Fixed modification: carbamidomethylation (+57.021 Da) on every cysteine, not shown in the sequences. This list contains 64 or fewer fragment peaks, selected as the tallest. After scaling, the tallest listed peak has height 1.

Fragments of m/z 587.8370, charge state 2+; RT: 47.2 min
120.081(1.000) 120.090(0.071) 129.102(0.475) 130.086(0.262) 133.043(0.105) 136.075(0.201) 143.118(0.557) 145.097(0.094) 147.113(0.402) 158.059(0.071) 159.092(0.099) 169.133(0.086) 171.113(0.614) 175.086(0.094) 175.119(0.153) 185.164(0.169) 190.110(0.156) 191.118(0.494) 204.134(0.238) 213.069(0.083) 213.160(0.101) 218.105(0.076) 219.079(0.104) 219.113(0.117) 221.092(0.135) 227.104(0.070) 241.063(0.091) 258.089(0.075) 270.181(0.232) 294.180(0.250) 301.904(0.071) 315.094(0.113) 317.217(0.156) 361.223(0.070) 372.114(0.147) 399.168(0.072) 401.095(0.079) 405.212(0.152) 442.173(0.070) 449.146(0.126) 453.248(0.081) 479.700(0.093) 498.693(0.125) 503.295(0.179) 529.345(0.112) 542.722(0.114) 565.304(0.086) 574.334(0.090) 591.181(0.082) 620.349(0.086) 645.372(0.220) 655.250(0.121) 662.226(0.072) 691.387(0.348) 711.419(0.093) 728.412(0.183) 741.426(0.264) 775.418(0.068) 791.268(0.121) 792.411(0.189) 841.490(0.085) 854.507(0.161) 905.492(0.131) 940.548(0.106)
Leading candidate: AVVLM[+15.9949]AAWLGK (0.99)
PTMs: oxidation on M5
Elemental formula: C55H91N13O13S
Calculated mass: 1173.6580 Da
Precursor error: +1.2 ppm
Explained intensity: 38%
Bonds covered: 9 of 10
Measured neutral mass: 1173.659 Da
Residues whose order the peaks leave open: A1-V2
Peaks accounted for:
y_1: 147.113
y_2: 204.134
y_3: 317.217
y_4: 503.295
y_5: 574.334
y_6: 645.372
y_7: 792.411
y_8: 905.492
y_8^2: 453.248
b_2: 171.113
b_3: 270.181
y_1-18: 129.102
y_1-17: 130.086
y_7-64: 728.412
y_8-64: 841.490
a_2: 143.118
immonium W: 159.092

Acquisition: Digestion enzyme: trypsin. Mass spectrometer: Q Exactive. Fragmentation method: HCD.